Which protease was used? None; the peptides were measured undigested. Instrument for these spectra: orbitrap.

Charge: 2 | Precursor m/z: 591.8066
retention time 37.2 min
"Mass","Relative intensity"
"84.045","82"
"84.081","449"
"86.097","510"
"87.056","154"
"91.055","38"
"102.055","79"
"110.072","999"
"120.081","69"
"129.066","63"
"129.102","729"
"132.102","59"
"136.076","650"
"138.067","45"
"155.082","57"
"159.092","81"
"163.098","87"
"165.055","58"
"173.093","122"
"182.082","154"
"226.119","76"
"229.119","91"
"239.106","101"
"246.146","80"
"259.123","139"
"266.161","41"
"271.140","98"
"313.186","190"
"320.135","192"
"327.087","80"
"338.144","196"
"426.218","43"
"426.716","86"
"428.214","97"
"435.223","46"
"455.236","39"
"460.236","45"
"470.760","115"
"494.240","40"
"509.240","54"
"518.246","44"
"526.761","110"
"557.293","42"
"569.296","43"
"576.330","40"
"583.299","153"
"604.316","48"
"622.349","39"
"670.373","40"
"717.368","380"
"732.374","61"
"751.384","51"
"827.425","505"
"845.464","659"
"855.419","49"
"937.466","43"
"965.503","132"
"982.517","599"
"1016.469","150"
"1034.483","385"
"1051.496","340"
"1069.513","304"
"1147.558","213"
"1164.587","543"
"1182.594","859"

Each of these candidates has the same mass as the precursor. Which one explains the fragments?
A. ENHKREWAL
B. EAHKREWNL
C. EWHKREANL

Final answer: B, EAHKREWNL. The number of matched b and y ions is 3 for A, 10 for B and 4 for C.

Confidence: 0.99
Annotation: 110.072: immonium H, 845.464: y6, 982.517: y7, 86.097: immonium L/I, 84.081: immonium K-NH3, 1034.483: b8-NH3, 717.368: y5, 1051.496: b8, 338.144: b3, 320.135: b3-H2O, 87.056: immonium N, 583.299: p-NH3++, 965.503: y7-NH3, 173.093: a2, 229.119: y2-NH3, 84.045: immonium E-H2O, 159.092: immonium W, 246.146: y2, 102.055: a1, 132.102: y1, 751.384: b6, 460.236: b7-H2O++, 937.466: b7, 266.161: int. HK, 622.349: b5